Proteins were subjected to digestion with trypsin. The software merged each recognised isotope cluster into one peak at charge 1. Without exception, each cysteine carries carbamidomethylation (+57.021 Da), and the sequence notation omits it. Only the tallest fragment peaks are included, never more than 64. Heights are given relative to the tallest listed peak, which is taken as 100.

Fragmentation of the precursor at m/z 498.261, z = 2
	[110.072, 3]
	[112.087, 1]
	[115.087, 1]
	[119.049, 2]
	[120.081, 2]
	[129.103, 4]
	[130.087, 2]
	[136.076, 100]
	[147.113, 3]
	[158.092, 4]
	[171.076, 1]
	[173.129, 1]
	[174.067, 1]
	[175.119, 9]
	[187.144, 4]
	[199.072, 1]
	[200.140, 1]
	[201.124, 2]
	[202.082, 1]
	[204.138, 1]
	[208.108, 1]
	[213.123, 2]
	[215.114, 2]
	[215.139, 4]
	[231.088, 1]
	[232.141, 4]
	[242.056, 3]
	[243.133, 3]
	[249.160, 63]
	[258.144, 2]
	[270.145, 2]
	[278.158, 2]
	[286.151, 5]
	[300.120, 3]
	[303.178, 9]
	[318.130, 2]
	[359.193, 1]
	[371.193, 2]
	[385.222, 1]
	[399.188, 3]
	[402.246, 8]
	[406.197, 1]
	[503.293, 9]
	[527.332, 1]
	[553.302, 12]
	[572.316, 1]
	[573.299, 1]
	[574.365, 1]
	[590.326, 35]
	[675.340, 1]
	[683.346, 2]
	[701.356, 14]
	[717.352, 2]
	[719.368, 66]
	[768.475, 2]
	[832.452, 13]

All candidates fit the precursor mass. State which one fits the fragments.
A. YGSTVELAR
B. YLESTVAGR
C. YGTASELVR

YLESTVAGR, listed as B. Matched b and y fragment ions: 2 for A, 9 for B and 2 for C.

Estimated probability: 99%
Fragment ions: imm. R-NH3 = 112.087; imm. Y = 136.076; y1-NH3 = 158.092; internal-TV-CO = 173.129; y1 = 175.119; internal-TV = 201.124; y2-NH3 = 215.114; internal-LE-CO = 215.139; y2 = 232.141; internal-LE = 243.133; a2 = 249.160; y3-NH3 = 286.151; internal-EST-H2O = 300.120; y3 = 303.178; internal-EST = 318.130; internal-STVA = 359.193; y4-NH3 = 385.222; y4 = 402.246; b3 = 406.197; y5 = 503.293; y6-H2O = 572.316; y6-NH3 = 573.299; y6 = 590.326; b6-H2O = 675.340; y7-H2O = 701.356; y7 = 719.368; y8 = 832.452